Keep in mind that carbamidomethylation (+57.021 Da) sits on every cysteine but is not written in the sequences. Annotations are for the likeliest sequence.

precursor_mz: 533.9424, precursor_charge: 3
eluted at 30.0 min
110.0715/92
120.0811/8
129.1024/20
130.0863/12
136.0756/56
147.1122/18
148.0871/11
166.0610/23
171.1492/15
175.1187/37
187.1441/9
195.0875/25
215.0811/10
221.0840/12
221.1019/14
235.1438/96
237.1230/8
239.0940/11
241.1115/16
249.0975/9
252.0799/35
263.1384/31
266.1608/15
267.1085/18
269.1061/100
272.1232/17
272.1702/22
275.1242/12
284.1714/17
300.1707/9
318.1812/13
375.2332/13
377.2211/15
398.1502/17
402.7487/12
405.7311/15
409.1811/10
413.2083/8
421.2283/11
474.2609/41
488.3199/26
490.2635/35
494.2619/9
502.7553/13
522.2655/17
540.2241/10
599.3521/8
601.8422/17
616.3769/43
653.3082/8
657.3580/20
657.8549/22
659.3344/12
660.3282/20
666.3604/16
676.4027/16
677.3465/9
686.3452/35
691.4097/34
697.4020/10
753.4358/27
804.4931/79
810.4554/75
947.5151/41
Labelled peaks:
  175.1187 y1 +R
  375.2332 y3 +SL
  488.3199 y4 +L
  616.3769 y5 +Q
  753.4358 y6 +H
  377.2211 y6++
  810.4554 y7 +G
  405.7311 y7++
  947.5151 y8 +H
  474.2609 y8++
  601.8422 y11++ +AAI
  666.3604 y12++ +E
  490.2635 y13+++ +H
  269.1061 b2 +MH
  398.1502 b3 +E
  540.2241 b5 +AA
  653.3082 b6 +I
  599.3521 y5-NH3
  657.3580 y12-H2O++
  657.8549 y12-NH3++
  241.1115 a2
  195.0875 HG internal
  249.0975 HE-H2O internal
  267.1085 HE internal
  272.1232 EAA internal
  409.1811 HEAA internal
  110.0715 imm(H)
Ranking:
#1 MHEAAIHGHQLSLR 0.99
Elemental formula: C68H110N24O19S; Monoisotopic mass: 1598.8100 Da; Error: -2.9 ppm; Matched intensity: 50%; Bond coverage: 11 of 13; Protein: Ankyrin repeat and SOCS box protein 9 (ASB9, Q96DX5); Taxon: Homo sapiens

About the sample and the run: The sample was obtained from Homo sapiens. The peptide ions were fragmented by HCD.